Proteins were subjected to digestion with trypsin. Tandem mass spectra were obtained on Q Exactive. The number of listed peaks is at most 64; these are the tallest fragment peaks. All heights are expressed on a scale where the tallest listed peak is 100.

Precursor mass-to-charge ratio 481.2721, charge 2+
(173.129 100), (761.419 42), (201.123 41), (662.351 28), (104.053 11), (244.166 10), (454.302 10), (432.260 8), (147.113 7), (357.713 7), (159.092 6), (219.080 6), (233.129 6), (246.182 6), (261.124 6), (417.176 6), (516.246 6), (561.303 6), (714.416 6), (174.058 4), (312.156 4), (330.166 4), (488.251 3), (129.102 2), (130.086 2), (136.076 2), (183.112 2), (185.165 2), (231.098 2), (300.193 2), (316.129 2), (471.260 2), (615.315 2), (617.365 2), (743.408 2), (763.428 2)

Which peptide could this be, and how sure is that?
SLVTEWVK (99%)

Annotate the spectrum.
129.102 → y(1)-H2O
130.086 → y(1)-NH3
147.113 → y(1)
159.092 → Imm-W
173.129 → a(2)
183.112 → b(2)-H2O
201.123 → b(2)
231.098 → internal TE
246.182 → y(2)
300.193 → b(3)
312.156 → internal VTE-H2O
316.129 → internal EW
330.166 → internal VTE
417.176 → internal TEW
432.260 → y(3)
516.246 → internal VTEW
561.303 → y(4)
662.351 → y(5)
743.408 → y(6)-H2O
761.419 → y(6)

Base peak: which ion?
m/z 173.129 = a(2); the first 2 residues (SL), charge 1+, minus CO.

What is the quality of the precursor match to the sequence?
Since the calculated m/z is 481.2713, the error works out to +1.7 ppm.

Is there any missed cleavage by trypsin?
Missed cleavages: none.

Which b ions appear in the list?
b2 and b3.